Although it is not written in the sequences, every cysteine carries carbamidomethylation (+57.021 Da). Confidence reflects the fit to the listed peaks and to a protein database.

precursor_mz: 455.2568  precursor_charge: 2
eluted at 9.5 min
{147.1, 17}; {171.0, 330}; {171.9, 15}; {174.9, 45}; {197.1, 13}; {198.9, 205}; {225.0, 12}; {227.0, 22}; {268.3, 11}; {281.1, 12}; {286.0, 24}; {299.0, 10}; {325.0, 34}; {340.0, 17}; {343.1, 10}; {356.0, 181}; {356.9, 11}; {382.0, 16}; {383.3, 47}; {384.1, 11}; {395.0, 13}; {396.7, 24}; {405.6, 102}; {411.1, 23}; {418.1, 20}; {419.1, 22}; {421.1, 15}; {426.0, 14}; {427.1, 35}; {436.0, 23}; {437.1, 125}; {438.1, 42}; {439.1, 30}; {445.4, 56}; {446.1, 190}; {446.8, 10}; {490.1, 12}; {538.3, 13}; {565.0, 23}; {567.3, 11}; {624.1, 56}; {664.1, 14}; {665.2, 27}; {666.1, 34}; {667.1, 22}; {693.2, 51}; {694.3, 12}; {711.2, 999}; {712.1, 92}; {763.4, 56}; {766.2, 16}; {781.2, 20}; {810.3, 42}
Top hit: VVSGKYEK (0.99)
Mods: none | Chemical formula: C41H68N10O13 | Theoretical neutral mass: 908.4967 Da | Precursor error: +2.5 ppm | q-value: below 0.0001 | Protein: Peptide chain release factor 3 (prfC, P0A7I6) | Order not shown by the fragments: G4-K5, Y6-E7
Fragment matches:
711.2 y6
171.0 a2
198.9 b2
446.1 prec-H2O(2+)
356.0 y6(2+)
405.6 y7(2+)
712.1 y6+i
763.4 b7
624.1 y5
693.2 y6-H2O
810.3 y7
325.0 b4-H2O
439.1 y3
286.0 b3

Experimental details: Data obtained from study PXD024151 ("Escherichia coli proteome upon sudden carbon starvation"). The sample was sourced from Escherichia coli. The sample: material: cells. Cleavage enzyme: trypsin. Acquired on LTQ Orbitrap Elite with CID. Fragment masses are of low resolution, good to about 0.5 m/z.